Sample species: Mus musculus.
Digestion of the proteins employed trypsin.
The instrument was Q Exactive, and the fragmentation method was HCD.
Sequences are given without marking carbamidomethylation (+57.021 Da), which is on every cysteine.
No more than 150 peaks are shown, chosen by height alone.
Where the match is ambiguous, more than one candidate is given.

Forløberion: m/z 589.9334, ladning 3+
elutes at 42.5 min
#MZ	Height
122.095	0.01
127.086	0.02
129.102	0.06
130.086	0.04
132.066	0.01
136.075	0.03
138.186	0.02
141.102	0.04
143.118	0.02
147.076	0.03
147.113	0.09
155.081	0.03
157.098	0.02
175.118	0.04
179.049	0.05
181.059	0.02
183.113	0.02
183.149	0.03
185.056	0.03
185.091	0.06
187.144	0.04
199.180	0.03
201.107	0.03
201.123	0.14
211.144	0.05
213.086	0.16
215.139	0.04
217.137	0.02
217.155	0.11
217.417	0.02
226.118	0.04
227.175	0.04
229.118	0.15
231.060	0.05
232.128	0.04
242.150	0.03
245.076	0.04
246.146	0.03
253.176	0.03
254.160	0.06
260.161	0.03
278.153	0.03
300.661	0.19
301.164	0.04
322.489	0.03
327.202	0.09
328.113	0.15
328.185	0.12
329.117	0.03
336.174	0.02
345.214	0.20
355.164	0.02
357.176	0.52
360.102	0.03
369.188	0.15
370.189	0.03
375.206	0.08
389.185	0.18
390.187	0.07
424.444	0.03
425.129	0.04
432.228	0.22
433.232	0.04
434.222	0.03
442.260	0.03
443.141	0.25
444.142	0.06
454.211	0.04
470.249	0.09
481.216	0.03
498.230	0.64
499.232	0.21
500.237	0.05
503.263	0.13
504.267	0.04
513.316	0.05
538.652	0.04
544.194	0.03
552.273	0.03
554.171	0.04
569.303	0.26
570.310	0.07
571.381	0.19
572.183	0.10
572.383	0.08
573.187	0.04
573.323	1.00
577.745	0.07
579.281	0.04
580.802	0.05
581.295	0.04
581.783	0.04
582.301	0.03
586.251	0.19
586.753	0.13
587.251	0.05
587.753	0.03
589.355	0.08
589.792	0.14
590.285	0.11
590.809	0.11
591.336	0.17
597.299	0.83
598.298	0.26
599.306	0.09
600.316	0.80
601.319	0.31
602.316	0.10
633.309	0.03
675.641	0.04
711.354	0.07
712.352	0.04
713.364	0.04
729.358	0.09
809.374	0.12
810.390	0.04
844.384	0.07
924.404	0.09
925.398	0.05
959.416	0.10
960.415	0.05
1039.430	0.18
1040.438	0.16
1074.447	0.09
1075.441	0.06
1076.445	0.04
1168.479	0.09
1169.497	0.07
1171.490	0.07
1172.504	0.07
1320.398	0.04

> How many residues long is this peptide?
Residue count: 16.

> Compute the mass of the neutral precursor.
1766.778 Da; that is (m/z − 1.00728) times 3.

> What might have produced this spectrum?
* RPDEVPDDDEPAGPMK 99%

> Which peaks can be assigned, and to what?
y1 (147.113), y2 (278.153), y3 (375.206), y4 (432.228), y5 (503.263), y6 (600.316), y6(2+) (300.661), y7 (729.358), y8 (844.384), y9 (959.416), y10 (1074.447), y11 (1171.490), y11(2+) (586.251), b2 (254.160), b3 (369.188), b4 (498.230), b5 (597.299), b7 (809.374), b8 (924.404), b9 (1039.430), b10 (1168.479), y1-H2O (129.102), y1-NH3 (130.086), y7-H2O (711.354), b5-H2O (579.281), a5 (569.303), internal GP-CO (127.086), internal GP (155.081), internal PD-CO (185.091), internal EV-CO (201.123), internal PD (213.086), internal PAG (226.118), internal EV (229.118), internal DD (231.060), internal DE (245.076), internal PDD (328.113), internal DDE (360.102), internal PDDD (443.141), internal PAGPM (454.211), internal PDDDE (572.183), y6(2+) 13C (301.164), internal PDD 13C (329.117), b3 13C (370.189), y4 13C (433.232), internal PDDD 13C (444.142), b4 13C (499.232), b4 13C2 (500.237), y5 13C (504.267), a5 13C (570.310), internal PDDDE 13C (573.187), y11(2+) 13C (586.753), y11(2+) 13C2 (587.251), y11(2+) 13C3 (587.753), b5 13C (598.298), b5 13C2 (599.306), y6 13C (601.319), y7-H2O 13C (712.352), y9 13C (960.415), b9 13C (1040.438), y10 13C (1075.441), y10 13C2 (1076.445)

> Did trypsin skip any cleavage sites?
Missed cleavages: none.